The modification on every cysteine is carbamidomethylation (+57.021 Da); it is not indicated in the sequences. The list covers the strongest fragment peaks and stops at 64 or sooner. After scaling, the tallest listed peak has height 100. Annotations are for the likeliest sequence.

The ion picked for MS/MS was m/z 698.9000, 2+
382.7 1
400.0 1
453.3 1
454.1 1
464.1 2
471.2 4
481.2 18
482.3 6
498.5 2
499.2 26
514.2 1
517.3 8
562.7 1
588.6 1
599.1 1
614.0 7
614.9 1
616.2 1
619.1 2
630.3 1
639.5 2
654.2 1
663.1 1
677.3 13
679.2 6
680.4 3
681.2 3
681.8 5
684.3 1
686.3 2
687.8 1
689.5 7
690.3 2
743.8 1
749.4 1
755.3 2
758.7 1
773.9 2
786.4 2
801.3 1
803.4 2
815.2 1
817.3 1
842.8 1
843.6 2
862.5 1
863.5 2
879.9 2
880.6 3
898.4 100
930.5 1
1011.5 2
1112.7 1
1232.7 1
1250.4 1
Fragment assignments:
517.3,y5
898.4,y9
614.0,y12^2
499.2,b5
481.2,b5-H2O
471.2,a5
Assignment: VANTLPGNIPSSVK
Confidence: 99%
Also possible: none
Modified residues: none; Error: +9.5 ppm; Intensity explained: 61%; Backbone bonds with an ion: 3 of 13; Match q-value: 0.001; Observed mass: 1395.785 Da; Order taken from the database: V1-A2, N3-L5, P6-I9, P10-K14

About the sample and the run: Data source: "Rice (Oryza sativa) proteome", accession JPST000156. In terms of species, the sample is from Oryza sativa. Experimental condition: material: undifferentiated cultured cells; extract: tryptic digest; fraction: IEF fraction 5. Digest: trypsin. The instrument in this experiment was LTQ Orbitrap. Fragment m/z values are accurate only to about 0.5.